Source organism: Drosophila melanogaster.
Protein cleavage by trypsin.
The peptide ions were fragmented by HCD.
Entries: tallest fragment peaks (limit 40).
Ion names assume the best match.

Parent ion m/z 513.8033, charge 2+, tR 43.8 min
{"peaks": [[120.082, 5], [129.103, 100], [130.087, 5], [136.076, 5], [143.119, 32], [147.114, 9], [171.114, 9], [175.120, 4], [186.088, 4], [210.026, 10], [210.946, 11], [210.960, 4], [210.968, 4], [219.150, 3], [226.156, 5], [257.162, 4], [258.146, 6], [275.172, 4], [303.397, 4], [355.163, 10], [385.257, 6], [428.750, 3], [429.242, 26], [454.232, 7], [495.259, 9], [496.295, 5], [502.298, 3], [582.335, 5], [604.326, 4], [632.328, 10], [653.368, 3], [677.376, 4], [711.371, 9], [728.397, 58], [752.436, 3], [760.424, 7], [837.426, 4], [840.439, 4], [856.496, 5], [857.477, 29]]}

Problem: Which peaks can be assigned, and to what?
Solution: {"y1 +K": 147.114, "y2 +Q": 275.172, "y4 +QV": 502.298, "y6 +PE": 728.397, "y7 +K": 856.496, "y7^2": 428.750, "b2 +GL": 171.114, "b6": 653.368, "b7 +V": 752.436, "y1-H2O": 129.103, "y1-NH3": 130.087, "y2-H2O": 257.162, "y2-NH3": 258.146, "y6-NH3": 711.371, "a2": 143.119, "internal-PEQ": 355.163, "internal-PEQV": 454.232}

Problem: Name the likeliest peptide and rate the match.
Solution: GLKPEQVQK (very high, 99%)

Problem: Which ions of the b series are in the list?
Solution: b2, b6 and b7.